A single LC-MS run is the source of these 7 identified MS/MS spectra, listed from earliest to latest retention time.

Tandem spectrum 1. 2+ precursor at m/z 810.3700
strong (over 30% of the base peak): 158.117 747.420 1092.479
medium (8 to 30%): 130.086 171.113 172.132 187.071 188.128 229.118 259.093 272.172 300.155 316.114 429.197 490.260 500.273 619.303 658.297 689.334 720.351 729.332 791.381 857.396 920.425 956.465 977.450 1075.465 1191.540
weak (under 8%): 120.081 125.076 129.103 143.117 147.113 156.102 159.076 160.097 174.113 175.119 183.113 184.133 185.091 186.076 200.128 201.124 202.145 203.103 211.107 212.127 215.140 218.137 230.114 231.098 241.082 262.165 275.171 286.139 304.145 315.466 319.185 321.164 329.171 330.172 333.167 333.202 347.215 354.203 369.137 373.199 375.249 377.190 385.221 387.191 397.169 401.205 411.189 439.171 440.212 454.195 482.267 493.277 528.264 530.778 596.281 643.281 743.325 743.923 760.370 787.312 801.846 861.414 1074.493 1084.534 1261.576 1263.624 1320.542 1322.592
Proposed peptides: {"LGEEVN[+0.9840]GEATESQQK": "99%"}
PTMs: deamidation on N6
Formula: C65H106N18O30
Annotated peaks:
* 129.103 = y1-H2O
* 130.086 = y1-NH3
* 143.117 = a2
* 147.113 = y1
* 159.076 = internal-GE-CO
* 171.113 = b2
* 187.071 = internal-GE
* 201.124 = internal-EV-CO
* 203.103 = internal-TE-CO
* 211.107 = internal-EV-H2O
* 229.118 = internal-EV
* 231.098 = internal-TE
* 241.082 = internal-EE-H2O
* 259.093 = internal-EE
* 275.171 = y2
* 300.155 = b3
* 316.114 = internal-GEE
* 385.221 = y3-H2O
* 387.191 = y7-H2O++
* 401.205 = a4
* 411.189 = b4-H2O
* 429.197 = b4
* 490.260 = y4
* 500.273 = a5
* 528.264 = b5
* 596.281 = y11++
* 619.303 = y5
* 720.351 = y6
* 791.381 = y7
* 920.425 = y8
* 977.450 = y9
* 1092.479 = y10
* 1191.540 = y11

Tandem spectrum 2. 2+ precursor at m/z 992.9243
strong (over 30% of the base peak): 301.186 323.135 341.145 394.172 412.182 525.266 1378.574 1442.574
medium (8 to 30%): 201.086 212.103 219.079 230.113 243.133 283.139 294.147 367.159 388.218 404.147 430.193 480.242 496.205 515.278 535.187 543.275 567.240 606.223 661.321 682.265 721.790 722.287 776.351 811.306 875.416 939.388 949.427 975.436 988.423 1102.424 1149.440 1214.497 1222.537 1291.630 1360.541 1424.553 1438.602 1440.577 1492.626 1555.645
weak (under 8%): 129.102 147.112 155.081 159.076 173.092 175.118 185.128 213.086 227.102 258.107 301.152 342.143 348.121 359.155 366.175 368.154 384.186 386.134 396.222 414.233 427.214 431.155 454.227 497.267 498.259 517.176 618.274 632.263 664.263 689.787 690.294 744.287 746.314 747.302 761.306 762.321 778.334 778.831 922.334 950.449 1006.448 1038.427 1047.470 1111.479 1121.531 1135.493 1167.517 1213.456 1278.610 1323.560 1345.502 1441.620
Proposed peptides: {"EAGTALPDQYQEDASDM[+15.9949]K": "99%"}
PTMs: oxidation on M17
Formula: C81H125N21O35S
Annotated peaks:
* 129.102 = y1-H2O
* 147.112 = y1
* 173.092 = a2
* 201.086 = b2
* 230.113 = a3
* 258.107 = b3
* 294.147 = y2
* 301.152 = internal-AGTA
* 341.145 = b4-H2O
* 359.155 = b4
* 412.182 = b5-H2O
* 430.193 = b5
* 454.227 = internal-LPDQ
* 496.205 = y4
* 515.278 = a6
* 525.266 = b6-H2O
* 543.275 = b6
* 567.240 = y5
* 618.274 = y6-CH4SO
* 632.263 = internal-PDQYQ
* 664.263 = y6-H2O
* 682.265 = y6
* 689.787 = y12-CH4SO++
* 690.294 = y12-CH4SO++ isotope
* 721.790 = y12++
* 722.287 = y12++ isotope
* 761.306 = internal-PDQYQE
* 778.334 = y13++
* 778.831 = y13++ isotope
* 811.306 = y7
* 922.334 = y8-NH3
* 939.388 = y8
* 1038.427 = y9-CH4SO
* 1102.424 = y9
* 1213.456 = y10-NH3
* 1345.502 = y11
* 1378.574 = y12-CH4SO
* 1424.553 = y12-H2O
* 1442.574 = y12
* 1555.645 = y13

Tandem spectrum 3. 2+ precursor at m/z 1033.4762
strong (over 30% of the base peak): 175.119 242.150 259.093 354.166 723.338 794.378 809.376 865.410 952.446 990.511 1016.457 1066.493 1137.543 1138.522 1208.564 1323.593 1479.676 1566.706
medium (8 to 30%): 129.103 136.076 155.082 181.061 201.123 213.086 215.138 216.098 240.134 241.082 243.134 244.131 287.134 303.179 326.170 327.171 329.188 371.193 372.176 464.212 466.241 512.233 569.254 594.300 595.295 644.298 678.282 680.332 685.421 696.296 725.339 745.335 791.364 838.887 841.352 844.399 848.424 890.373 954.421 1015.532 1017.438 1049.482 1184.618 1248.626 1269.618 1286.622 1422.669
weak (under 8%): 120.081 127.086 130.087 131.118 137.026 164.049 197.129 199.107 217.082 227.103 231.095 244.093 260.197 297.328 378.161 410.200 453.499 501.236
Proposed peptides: {"EELQSGVDAANSAAQ[+0.9840]QYQR": "95%"}
PTMs: deamidation on Q15
Formula: C84H132N26O35
Annotated peaks:
* 136.076 = immonium Y
* 175.119 = y1
* 215.138 = internal-EL-CO
* 216.098 = internal-QS
* 231.095 = a2
* 241.082 = b2-H2O
* 242.150 = internal-LQ
* 243.134 = internal-EL
* 244.131 = internal-SGV
* 259.093 = b2
* 303.179 = y2
* 354.166 = b3-H2O
* 371.193 = internal-ELQ
* 372.176 = b3
* 466.241 = y3
* 569.254 = b5-H2O
* 594.300 = y4
* 644.298 = b6
* 723.338 = y5
* 725.339 = b7-H2O
* 794.378 = y6
* 838.887 = y16-H2O++
* 841.352 = b8-NH3
* 865.410 = y7
* 952.446 = y8
* 1066.493 = y9
* 1137.543 = y10
* 1208.564 = y11
* 1323.593 = y12
* 1422.669 = y13
* 1479.676 = y14
* 1566.706 = y15

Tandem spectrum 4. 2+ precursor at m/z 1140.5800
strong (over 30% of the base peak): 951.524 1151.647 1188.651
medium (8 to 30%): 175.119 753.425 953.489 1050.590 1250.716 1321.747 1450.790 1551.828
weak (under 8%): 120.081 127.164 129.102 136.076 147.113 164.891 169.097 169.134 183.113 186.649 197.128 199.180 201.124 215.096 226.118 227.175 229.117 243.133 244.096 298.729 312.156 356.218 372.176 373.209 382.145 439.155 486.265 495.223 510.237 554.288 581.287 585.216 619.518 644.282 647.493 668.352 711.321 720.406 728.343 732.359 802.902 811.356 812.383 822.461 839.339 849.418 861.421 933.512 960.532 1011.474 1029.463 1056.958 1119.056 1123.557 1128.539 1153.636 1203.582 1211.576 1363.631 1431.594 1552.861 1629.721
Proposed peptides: {"LLEENETEAVTVPTPSPTPVR via the M+1 peak": "90%"}
PTMs: none
Formula: C99H163N25O36
Annotated peaks:
* 169.134 = internal-VP-CO
* 175.119 = y1
* 183.113 = internal-VT-H2O
* 197.128 = internal-VP
* 199.180 = a2
* 201.124 = internal-VT
* 227.175 = b2
* 243.133 = internal-LE
* 356.218 = b3
* 372.176 = internal-LEE
* 581.287 = b5-H2O
* 711.321 = b6-NH3
* 728.343 = b6
* 753.425 = y7
* 933.512 = y9-H2O
* 951.524 = y9
* 953.489 = y18-H2O++
* 1011.474 = b9-H2O
* 1029.463 = b9
* 1050.590 = y10
* 1128.539 = b10
* 1151.647 = y11
* 1211.576 = b11-H2O
* 1250.716 = y12
* 1321.747 = y13
* 1450.790 = y14
* 1551.828 = y15

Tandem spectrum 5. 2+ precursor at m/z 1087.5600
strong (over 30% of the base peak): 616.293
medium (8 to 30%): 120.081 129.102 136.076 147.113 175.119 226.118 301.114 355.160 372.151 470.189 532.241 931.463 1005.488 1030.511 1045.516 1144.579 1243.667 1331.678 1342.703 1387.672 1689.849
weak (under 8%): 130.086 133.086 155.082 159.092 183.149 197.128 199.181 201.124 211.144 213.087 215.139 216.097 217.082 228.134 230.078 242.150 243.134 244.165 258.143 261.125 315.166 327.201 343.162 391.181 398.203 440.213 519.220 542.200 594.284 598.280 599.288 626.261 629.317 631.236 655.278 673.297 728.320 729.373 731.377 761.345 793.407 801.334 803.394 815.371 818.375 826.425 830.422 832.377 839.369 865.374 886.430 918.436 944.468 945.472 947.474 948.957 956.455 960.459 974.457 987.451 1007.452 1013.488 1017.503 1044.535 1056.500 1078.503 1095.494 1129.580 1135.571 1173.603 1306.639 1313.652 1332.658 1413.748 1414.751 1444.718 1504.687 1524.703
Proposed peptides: {"INN[+0.9840]AAFEAVVVTNTIPQEDK": "85%", "none of these": "15%"}
PTMs: deamidation on N3
Formula: C95H152N24O34
Annotated peaks:
* 120.081 = immonium F
* 129.102 = y1-H2O
* 130.086 = y1-NH3
* 147.113 = y1
* 183.149 = internal-IP-CO
* 197.128 = internal-TI-H2O
* 201.124 = internal-VT
* 211.144 = internal-IP
* 215.139 = internal-TI
* 216.097 = internal-TN
* 226.118 = internal-PQ
* 228.134 = b2
* 230.078 = internal-NN[+0.9840]
* 301.114 = internal-NN[+0.9840]A
* 315.166 = a3
* 343.162 = b3
* 355.160 = internal-PQE
* 372.151 = internal-NN[+0.9840]AA
* 391.181 = y3
* 470.189 = internal-PQED
* 598.280 = y5-H2O
* 616.293 = y5
* 729.373 = y6
* 761.345 = b7
* 815.371 = b8-NH3
* 830.422 = y7
* 832.377 = b8
* 931.463 = b9
* 944.468 = y8
* 1013.488 = b10-NH3
* 1030.511 = b10
* 1045.516 = y9
* 1129.580 = b11
* 1144.579 = y10
* 1243.667 = y11
* 1342.703 = y12
* 1413.748 = y13
* 1414.751 = y13 isotope
* 1689.849 = y15

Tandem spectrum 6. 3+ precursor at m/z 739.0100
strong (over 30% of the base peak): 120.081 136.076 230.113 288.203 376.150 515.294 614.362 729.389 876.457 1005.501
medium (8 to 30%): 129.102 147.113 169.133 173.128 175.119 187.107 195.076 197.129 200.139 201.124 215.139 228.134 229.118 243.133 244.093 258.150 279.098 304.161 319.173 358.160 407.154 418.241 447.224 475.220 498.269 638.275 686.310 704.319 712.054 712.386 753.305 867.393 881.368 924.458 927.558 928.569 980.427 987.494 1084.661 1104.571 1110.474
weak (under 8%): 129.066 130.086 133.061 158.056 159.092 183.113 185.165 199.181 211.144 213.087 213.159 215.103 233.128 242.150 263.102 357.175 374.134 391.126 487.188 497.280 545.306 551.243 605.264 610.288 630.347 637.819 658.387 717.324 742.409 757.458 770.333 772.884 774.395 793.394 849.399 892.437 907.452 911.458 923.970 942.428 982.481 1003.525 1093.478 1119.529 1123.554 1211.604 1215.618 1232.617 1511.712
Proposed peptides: {"TQPYDVYDQVEFDVPVGSR via the M+1 peak": "85%", "TQPYDVYDQ[+0.9840]VEFDVPVGSR": "5%"}
PTMs: none
Formula: C99H144N24O34
Annotated peaks, assuming the first:
* 120.081 = immonium F
* 136.076 = immonium Y
* 169.133 = internal-VP-CO
* 175.119 = y1
* 187.107 = internal-DV-CO
* 197.129 = internal-VP
* 200.139 = internal-QV-CO
* 201.124 = internal-VE-CO
* 213.087 = b2-NH3
* 215.103 = internal-DV
* 228.134 = internal-QV
* 229.118 = internal-VE
* 230.113 = b2
* 244.093 = internal-DQ
* 258.150 = y5++
* 263.102 = internal-FD
* 279.098 = internal-YD
* 319.173 = y3
* 357.175 = internal-QVE
* 376.150 = internal-PYD
* 407.154 = internal-YDQ
* 418.241 = y4
* 475.220 = internal-PYDV
* 497.280 = y5-H2O
* 498.269 = y5-NH3
* 515.294 = y5
* 614.362 = y6
* 686.310 = b6-H2O
* 704.319 = b6
* 729.389 = y7
* 753.305 = internal-PYDVYD
* 867.393 = b7
* 876.457 = y8
* 987.494 = y9-H2O
* 1005.501 = y9
* 1104.571 = y10
* 1110.474 = b9
* 1232.617 = y11

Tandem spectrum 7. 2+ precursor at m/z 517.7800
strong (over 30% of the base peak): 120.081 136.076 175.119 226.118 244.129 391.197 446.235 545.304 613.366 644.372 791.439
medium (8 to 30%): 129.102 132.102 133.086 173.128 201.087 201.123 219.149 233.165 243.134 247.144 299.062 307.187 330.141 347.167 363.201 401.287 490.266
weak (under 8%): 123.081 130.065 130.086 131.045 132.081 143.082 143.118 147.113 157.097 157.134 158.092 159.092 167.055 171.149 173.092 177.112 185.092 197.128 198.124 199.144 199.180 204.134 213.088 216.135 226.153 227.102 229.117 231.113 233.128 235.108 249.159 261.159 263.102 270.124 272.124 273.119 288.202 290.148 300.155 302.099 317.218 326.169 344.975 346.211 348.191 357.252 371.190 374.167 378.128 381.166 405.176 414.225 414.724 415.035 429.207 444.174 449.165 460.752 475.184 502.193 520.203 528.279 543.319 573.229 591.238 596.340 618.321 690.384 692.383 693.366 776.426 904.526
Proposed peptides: {"[+43.0058]-SLFVVVGDR": "90%"}
PTMs: carbamylation on the N-terminus
Formula: C46H75N13O14
Annotated peaks:
* 120.081 = immonium F
* 129.102 = internal-VG-CO
* 131.045 = b1
* 157.097 = internal-VG
* 158.092 = y1-NH3
* 171.149 = internal-VV-CO
* 175.119 = y1
* 199.144 = internal-VV
* 216.135 = a2
* 219.149 = internal-FV-CO
* 226.118 = b2-H2O
* 233.165 = internal-LF-CO
* 244.129 = b2
* 247.144 = internal-FV
* 261.159 = internal-LF
* 272.124 = internal-VGD
* 273.119 = y2-NH3
* 290.148 = y2
* 330.141 = y3-NH3
* 346.211 = internal-FVV
* 347.167 = y3
* 363.201 = a3
* 371.190 = internal-VVGD
* 391.197 = b3
* 429.207 = y4-NH3
* 446.235 = y4
* 490.266 = b4
* 528.279 = y5-NH3
* 545.304 = y5
* 644.372 = y6
* 791.439 = y7
* 904.526 = y8

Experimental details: This one is from Homo sapiens. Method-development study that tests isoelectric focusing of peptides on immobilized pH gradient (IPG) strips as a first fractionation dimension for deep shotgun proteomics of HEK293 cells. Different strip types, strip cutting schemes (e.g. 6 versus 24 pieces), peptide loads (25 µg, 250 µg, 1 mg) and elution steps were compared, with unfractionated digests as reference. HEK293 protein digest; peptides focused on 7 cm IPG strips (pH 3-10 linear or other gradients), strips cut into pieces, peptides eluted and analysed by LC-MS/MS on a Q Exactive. Sample details: run type: fraction series; strain: HEK293; material: cells; dose: 250 µg peptide; fraction: 01. Enzyme used for proteolysis: trypsin. Precursors were fragmented using HCD.